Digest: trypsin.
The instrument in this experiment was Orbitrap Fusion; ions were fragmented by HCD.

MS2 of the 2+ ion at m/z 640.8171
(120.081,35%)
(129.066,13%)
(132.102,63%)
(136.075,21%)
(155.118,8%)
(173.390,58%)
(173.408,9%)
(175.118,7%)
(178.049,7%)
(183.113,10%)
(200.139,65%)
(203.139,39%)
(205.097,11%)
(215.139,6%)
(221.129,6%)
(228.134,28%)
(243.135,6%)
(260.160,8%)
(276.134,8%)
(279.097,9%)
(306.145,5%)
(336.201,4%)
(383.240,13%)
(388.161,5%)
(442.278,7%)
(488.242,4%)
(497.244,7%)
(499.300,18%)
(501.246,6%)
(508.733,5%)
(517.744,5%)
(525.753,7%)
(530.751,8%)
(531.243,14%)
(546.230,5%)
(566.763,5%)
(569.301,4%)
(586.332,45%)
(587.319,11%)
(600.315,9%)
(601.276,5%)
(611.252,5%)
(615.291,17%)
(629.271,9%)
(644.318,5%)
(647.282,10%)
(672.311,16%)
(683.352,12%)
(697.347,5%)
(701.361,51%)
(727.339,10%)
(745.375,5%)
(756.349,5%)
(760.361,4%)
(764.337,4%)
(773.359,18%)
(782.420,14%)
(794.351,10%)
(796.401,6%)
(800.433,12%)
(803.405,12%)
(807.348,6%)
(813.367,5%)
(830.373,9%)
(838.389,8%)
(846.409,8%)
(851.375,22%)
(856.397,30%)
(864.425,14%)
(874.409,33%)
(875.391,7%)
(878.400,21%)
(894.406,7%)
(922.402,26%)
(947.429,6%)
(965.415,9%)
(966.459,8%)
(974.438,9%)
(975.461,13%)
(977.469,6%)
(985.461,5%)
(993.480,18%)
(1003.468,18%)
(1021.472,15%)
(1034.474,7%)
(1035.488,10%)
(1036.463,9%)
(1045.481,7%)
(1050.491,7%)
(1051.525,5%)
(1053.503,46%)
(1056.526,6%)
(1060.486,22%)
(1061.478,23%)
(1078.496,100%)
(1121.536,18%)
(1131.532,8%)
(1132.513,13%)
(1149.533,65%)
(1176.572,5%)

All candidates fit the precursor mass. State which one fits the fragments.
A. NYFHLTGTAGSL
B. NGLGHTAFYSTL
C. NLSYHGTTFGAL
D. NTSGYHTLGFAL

C, peptide NLSYHGTTFGAL.

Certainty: 99%
Peaks accounted for: 1078.496 b10, 1149.533 b11, 200.139 a2, 132.102 y1, 1053.503 y10, 203.139 y2, 120.081 immonium F, 874.409 b8, 856.397 b8-H2O, 228.134 b2, 1061.478 b10-NH3, 1060.486 b10-H2O, 136.075 immonium Y, 1003.468 b9-H2O, 773.359 b7, 993.480 a9, 1121.536 a11, 615.291 b5, 672.311 b6, 1021.472 b9, 531.243 b10-NH3++, 129.066 int. GA, 1132.513 b11-NH3, 803.405 y8, 205.097 int. FG, 1035.488 y10-H2O, 1131.532 b11-H2O, 846.409 a8, 276.134 int. FGA, 966.459 y9, 260.160 y3, 530.751 b10-H2O++, 501.246 int. LSYH, 566.763 b11-NH3++, 306.145 int. TFG, 388.161 int. SYH, 644.318 a6